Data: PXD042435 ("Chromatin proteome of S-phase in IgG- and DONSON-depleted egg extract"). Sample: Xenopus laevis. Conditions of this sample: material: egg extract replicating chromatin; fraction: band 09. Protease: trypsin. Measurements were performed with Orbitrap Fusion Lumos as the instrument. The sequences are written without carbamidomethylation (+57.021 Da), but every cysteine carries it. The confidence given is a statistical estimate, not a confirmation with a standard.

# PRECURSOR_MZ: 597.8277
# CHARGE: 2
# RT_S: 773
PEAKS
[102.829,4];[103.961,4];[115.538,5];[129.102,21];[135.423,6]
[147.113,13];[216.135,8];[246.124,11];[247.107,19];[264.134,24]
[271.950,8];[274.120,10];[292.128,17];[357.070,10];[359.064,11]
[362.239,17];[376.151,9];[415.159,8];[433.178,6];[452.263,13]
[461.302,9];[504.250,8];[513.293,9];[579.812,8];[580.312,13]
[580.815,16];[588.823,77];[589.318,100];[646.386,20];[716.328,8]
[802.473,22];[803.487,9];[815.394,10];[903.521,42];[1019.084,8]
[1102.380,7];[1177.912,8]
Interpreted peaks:
- y1, 147.113
- y3, 362.239
- y4, 461.302
- y6, 646.386
- y8, 802.473
- y9, 903.521
- y9++, 452.263
- b2, 292.128
- y1-H2O, 129.102
- b2-H2O, 274.120
- b3-NH3, 376.151
- b4-NH3, 433.178
- b7-H2O, 716.328
- b8-H2O, 815.394
- a2, 264.134
- prec-H2O++, 588.823
- prec-NH3++, 589.318
- internal-SK, 216.135
Proposed sequence: QYTGVNAVSKK [almost certain]
Mods: none; Elemental formula: C52H87N15O17; Calculated mass: 1193.6404 Da; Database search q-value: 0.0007; Residues the ladder does not order: Q1-Y2, G4-V5, N6-A7, S9-K10